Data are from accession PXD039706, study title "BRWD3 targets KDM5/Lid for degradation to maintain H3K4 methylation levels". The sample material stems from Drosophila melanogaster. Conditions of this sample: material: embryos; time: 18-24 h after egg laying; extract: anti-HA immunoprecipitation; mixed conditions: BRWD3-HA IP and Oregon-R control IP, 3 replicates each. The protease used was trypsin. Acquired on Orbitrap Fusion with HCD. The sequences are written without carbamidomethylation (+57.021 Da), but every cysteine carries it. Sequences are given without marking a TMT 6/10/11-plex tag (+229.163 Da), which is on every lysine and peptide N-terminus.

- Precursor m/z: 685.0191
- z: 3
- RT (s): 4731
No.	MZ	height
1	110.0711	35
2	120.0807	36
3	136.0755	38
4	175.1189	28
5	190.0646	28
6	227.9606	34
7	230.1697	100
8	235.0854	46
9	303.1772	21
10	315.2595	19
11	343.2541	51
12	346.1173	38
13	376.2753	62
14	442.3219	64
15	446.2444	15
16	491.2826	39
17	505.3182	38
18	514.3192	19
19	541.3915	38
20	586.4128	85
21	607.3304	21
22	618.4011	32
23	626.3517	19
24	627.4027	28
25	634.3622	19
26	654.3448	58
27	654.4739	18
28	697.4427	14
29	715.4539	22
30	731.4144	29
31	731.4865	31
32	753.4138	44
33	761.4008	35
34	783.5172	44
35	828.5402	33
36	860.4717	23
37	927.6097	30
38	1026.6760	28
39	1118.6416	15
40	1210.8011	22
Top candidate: FNYVIQNAQQWEQR
Estimated confidence: high
Formula: C90[13C]4H138N25[15N]O26 | Precursor mass error: -1.2 ppm | Protein's organism: Drosophila melanogaster | Order not fixed by the main ion series: F1-N2, I5-E12
Fragment annotation: 120.08 imm. F; 136.08 imm. Y; 175.12 y1; 230.17 tag ion; 303.18 y2; 491.28 b2; 626.35 a3; 654.34 b3; 753.41 b4